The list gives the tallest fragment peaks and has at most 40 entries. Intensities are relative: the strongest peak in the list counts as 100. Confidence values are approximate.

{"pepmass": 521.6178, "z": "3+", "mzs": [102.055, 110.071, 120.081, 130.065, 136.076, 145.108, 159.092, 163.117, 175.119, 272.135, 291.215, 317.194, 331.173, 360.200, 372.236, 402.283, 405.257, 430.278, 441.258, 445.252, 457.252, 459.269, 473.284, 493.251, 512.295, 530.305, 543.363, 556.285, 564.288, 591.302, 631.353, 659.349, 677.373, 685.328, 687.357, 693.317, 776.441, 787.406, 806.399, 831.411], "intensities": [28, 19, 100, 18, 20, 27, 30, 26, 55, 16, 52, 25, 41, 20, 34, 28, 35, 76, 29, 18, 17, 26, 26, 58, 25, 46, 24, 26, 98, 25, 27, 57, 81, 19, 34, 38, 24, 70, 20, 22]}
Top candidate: (+144.10)-GAVSAEQVIAGFNR
Reliability: 0.99
Other candidates: none in contention
Formula: C65[13C]3H111N20[15N]O21
Monoisotopic mass: 1561.8334 Da
Mass error: -1.2 ppm
Bonds covered: 9 of 13
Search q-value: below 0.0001
Protein: Prefoldin subunit 2 (Pfdn2, O70591)
Measured neutral mass: 1561.832 Da
Residues the ladder does not order: G1-V3, G11-N13
Fragment annotation:
* 102.06 = E immonium
* 120.08 = F immonium
* 145.11 = whole tag
* 175.12 = y1
* 272.14 = y2-NH3
* 372.24 = b3
* 441.26 = b4-H2O
* 459.27 = b4
* 493.25 = y4
* 512.30 = b5-H2O
* 530.31 = b5
* 564.29 = y5
* 631.35 = a6
* 659.35 = b6
* 677.37 = y6
* 776.44 = y7
* 787.41 = b7

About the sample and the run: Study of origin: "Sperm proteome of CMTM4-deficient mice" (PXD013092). Species of origin: Mus musculus. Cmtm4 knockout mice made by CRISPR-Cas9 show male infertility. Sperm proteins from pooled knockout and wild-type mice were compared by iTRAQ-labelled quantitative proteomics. Sample details: material: sperm; itraq mix: Cmtm4 knockout and wild type. Proteins were digested with trypsin. Measured on Q Exactive.